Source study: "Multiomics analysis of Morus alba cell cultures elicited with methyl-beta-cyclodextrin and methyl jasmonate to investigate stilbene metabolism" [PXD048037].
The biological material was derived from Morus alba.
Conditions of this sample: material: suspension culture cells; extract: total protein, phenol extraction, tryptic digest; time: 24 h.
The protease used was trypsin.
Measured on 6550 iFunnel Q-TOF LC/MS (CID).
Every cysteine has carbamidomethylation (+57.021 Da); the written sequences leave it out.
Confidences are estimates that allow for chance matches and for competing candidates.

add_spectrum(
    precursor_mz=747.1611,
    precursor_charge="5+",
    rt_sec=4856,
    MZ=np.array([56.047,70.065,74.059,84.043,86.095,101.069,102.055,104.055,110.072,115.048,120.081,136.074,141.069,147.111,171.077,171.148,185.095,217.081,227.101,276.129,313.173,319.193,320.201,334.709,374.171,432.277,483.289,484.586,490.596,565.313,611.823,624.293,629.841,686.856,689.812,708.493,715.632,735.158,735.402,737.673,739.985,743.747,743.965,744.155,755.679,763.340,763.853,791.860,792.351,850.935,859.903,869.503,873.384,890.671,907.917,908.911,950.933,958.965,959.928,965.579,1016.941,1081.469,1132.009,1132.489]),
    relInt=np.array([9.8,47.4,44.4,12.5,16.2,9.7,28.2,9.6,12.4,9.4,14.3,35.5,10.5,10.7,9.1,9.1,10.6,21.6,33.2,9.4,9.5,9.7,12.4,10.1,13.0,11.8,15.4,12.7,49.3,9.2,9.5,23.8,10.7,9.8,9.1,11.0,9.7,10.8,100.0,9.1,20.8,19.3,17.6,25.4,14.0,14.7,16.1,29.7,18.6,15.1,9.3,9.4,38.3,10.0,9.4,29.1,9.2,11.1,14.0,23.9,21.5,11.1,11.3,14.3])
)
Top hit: RPEEIGAGDQGHMFGYATDETPEFMPLSHVLATK
ID confidence: 90%
Elemental formula: C164H247N43O53S2; Precursor error: +7.9 ppm; Intensity explained: 67%; Bond coverage: 16 of 33; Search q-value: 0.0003; Measured neutral mass: 3730.769 Da
Fragment annotation: y(1) +K = 147.111, y(1)^2 = 74.059, y(3) +AT = 319.193, y(4) +L = 432.277, y(6)^2 +HV = 334.709, y(9) +PLS = 965.579, y(9)^2 = 483.289, y(12)^2 +EFM = 686.856, y(13)^2 +P = 735.402, y(13)^3 = 490.596, b(5)^2 = 313.173, b(12)^2 = 624.293, b(13)^2 +M = 689.812, b(14)^2 +F = 763.340, b(15)^2 +G = 791.860, b(16)^2 +Y = 873.384, b(17)^2 +A = 908.911, b(19)^2 +TD = 1016.941, b(20)^2 +E = 1081.469, b(21)^2 +T = 1132.009, b(18)-NH3^2 = 950.933, precursor-NH3^5 = 743.747, internal TD = 217.081, internal PE = 227.101, internal PEF = 374.171, imm. P = 70.065, imm. E-H2O = 84.043, imm. L/I = 86.095, imm. E = 102.055, imm. M = 104.055, imm. H = 110.072, imm. F = 120.081, imm. Y = 136.074